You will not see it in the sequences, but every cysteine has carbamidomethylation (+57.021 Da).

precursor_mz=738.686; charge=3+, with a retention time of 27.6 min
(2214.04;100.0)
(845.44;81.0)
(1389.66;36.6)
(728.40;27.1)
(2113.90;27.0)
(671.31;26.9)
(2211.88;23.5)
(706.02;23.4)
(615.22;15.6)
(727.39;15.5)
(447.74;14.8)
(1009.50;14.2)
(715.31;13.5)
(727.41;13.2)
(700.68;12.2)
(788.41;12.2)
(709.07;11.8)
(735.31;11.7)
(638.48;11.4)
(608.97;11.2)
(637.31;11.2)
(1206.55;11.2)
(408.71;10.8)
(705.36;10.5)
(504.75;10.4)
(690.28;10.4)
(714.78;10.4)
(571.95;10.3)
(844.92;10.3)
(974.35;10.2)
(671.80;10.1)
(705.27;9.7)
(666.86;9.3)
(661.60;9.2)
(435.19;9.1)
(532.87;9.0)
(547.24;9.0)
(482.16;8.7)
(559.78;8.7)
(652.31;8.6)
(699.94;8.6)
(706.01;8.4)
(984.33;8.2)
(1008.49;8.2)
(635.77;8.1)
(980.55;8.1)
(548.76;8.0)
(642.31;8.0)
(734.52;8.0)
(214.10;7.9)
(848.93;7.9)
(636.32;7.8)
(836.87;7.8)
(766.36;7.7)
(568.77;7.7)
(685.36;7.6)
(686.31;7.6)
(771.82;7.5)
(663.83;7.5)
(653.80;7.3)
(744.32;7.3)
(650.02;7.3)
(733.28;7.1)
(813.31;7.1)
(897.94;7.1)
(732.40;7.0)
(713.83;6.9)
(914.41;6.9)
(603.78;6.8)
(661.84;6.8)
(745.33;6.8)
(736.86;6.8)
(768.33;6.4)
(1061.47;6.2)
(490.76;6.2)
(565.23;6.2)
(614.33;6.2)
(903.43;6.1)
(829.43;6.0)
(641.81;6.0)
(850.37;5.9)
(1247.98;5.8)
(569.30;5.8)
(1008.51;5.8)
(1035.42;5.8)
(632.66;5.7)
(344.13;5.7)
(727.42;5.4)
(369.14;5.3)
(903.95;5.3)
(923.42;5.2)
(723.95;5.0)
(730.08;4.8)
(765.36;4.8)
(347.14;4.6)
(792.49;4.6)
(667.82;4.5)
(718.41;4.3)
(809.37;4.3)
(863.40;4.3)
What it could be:
* IKEEQVS(ph)PSQYGGSELPSAK (prob. 0.70)
* IKEEQVSPS(ph)QYGGSELPSAK (prob. 0.20)
The doubt is over which residue is modified.
Neutral mass: 2213.036 Da
Ion assignments (top candidate): 490.76 b9-H3PO4++, 504.75 y10++, 559.78 y11-H2O++, 568.77 y11++, 603.78 b10++, 636.32 b11-H3PO4++, 652.31 y13-NH3++, 706.02 precursor-H3PO4+++, 713.83 b12++, 727.39 b6, 735.31 y14-H2O++, 736.86 b14-H3PO4++, 744.32 y14++, 788.41 y8, 845.44 y9, 850.37 b15++, 1008.49 y10, 1061.47 b9-NH3, 1206.55 b10, 1389.66 y14-H3PO4, 2214.04 precursor

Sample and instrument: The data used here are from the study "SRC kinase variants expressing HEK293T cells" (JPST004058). Source organism: Homo sapiens. Experimental condition: strain: HEK293T; material: cell lysate; extract: TiO2 phosphopeptide enrichment; genotype: GFP only (control). The digesting enzyme was trypsin.